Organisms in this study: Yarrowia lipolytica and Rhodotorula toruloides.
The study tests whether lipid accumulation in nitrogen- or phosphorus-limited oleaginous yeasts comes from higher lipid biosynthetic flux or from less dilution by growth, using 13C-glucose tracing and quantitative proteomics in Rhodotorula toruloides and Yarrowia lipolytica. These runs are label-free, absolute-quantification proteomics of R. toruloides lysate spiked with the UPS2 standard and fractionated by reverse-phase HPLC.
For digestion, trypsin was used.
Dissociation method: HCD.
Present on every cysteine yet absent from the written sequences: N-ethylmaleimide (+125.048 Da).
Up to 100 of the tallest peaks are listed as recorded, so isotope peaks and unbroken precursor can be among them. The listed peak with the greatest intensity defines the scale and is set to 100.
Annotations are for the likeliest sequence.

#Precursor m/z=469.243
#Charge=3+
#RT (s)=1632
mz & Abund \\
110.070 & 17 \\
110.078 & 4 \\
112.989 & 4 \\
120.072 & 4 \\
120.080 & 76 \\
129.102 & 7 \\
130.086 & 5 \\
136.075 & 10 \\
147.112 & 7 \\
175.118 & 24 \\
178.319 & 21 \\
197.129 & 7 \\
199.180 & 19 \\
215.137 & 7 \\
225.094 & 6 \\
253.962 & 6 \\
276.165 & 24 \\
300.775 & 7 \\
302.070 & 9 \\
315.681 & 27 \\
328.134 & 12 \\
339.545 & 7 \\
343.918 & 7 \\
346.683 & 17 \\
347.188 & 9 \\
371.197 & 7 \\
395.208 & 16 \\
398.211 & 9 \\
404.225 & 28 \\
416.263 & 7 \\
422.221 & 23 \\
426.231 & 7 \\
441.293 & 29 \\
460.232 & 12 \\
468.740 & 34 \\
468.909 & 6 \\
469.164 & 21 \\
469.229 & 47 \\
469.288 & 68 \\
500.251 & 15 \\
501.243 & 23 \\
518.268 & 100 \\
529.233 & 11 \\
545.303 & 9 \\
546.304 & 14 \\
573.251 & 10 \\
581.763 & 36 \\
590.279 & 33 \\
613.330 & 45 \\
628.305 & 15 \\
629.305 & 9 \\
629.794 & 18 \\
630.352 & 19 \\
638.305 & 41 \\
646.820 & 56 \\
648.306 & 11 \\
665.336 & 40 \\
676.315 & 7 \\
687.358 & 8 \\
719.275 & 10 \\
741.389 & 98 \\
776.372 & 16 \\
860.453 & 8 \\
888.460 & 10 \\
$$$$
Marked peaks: {"175.118": "y1+", "276.165": "y2+", "404.225": "y3+", "518.268": "y4+", "665.336": "y5+", "590.279": "y9++", "646.820": "y10++", "613.330": "b5+", "741.389": "b6+", "371.197": "b6++", "888.460": "b7+", "501.243": "y4-NH3+", "648.306": "y5-NH3+", "776.372": "y6-NH3+", "581.763": "y9-NH3++", "638.305": "y10-NH3++", "199.180": "a2+", "120.080": "Imm-F"}
Assignment: IIRDDQFNQTR 99%
Calculated monoisotopic mass: 1404.7110 Da; Explained intensity: 52%; Protein: Regulator of chromosome condensation 1/beta-lactamase-inhibitor protein II (FGENESH: predicted gene_2.214, A0A0K3C676); Residues: 532-542; Protein's organism: Rhodotorula toruloides; Precursor neutral mass: 1404.707 Da; Stretches of unproven order: R3-D5